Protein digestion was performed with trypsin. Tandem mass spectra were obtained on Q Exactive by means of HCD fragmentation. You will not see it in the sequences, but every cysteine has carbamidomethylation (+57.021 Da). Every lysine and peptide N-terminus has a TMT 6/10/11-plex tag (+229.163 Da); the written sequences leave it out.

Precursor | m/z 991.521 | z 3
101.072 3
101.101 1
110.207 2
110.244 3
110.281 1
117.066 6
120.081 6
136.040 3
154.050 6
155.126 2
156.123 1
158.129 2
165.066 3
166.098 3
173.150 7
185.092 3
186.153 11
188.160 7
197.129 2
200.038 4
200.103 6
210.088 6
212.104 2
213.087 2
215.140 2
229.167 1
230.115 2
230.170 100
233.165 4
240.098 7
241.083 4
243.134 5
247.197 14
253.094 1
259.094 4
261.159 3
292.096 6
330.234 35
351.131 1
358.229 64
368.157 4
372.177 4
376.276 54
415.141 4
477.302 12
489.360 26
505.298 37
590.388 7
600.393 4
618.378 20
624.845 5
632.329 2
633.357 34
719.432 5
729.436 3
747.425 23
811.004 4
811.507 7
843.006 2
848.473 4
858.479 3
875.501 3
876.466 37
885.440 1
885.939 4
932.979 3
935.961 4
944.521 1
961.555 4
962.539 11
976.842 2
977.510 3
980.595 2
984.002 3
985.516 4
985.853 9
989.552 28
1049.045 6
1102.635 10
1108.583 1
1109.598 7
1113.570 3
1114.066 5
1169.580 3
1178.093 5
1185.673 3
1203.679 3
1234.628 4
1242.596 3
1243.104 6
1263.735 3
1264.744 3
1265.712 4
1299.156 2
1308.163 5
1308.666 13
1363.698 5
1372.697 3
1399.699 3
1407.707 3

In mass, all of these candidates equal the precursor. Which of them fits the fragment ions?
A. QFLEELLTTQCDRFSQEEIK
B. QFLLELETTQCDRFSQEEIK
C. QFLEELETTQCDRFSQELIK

Answer: A
The counts of b and y ions that match are 24 for A, 20 for B and 15 for C.

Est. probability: 99%
Identified fragments:
  101.072 imm Q
  120.081 imm F
  197.129 internal LT-H2O
  212.104 internal TQ-H2O
  215.140 internal LT
  230.115 internal TQ
  230.170 tag ion
  233.165 internal FL-CO
  241.083 internal EE-H2O
  243.134 internal LE
  259.094 internal EE
  261.159 internal FL
  330.234 a(1)+
  358.229 b(1)+
  372.177 internal LEE
  376.276 y(1)+
  477.302 a(2)+
  489.360 y(2)+
  505.298 b(2)+
  590.388 a(3)+
  600.393 y(3)-H2O+
  618.378 b(3)+
  624.845 y(8)-NH3++
  633.357 y(8)++
  719.432 a(4)+
  729.436 y(4)-H2O+
  747.425 b(4)+
  848.473 a(5)+
  858.479 y(5)-NH3+
  875.501 y(5)+
  876.466 b(5)+
  885.440 y(12)++
  935.961 y(13)++
  944.521 y(6)-H2O+
  961.555 a(6)+
  962.539 y(6)+
  984.002 y(14)-NH3++
  985.516 precursor-H2O+++
  985.853 precursor-NH3+++
  989.552 b(6)+
  1049.045 y(15)++
  1102.635 b(7)+
  1109.598 y(7)+
  1113.570 b(16)++
  1114.066 b(16)++ iso1
  1169.580 b(17)-NH3++
  1178.093 b(17)++
  1185.673 b(8)-H2O+
  1203.679 b(8)+
  1234.628 y(18)++
  1242.596 b(18)++
  1243.104 b(18)++ iso1
  1265.712 y(8)+
  1299.156 b(19)++
  1308.163 y(19)++
  1308.666 y(19)++ iso1
  1363.698 y(9)-NH3+